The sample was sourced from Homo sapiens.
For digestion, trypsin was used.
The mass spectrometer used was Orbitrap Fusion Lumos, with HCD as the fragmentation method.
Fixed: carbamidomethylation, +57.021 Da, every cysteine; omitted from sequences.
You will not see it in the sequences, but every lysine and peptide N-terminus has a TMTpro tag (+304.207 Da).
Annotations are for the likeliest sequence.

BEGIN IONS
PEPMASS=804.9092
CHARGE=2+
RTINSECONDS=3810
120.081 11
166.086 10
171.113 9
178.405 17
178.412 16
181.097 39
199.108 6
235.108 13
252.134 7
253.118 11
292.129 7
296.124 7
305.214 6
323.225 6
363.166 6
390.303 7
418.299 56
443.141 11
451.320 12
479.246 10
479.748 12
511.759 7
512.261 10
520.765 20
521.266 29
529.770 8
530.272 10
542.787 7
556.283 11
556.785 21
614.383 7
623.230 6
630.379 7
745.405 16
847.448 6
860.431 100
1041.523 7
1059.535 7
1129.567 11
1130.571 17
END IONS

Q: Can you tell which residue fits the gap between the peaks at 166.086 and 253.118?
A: With a residue mass of 87.032, serine (S) matches the gap of 87.032.

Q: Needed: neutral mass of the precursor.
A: Result 1607.804 Da; calc: (m/z − 1.00728) × 2.

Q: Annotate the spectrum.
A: 166.086 (y1), 253.118 (y2), 418.299 (b1), 630.379 (b3), 745.405 (b4), 860.431 (b5), 1129.567 (b8), 235.108 (y2-H2O), 292.129 (y3-H2O), 363.166 (y4-H2O), 390.303 (a1), 171.113 (internal AV), 181.097 (internal PT-H2O), 199.108 (internal PT), 443.141 (internal PDDD), 120.081 (imm F), 305.214 (tag ion)

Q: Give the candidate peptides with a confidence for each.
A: LPDDDPTAVAGSF
Confidence: 99%

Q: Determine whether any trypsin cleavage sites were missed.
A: No, none.

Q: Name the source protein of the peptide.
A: Coatomer subunit gamma-2 (COPG2, Q9UBF2), residues 709 to 721.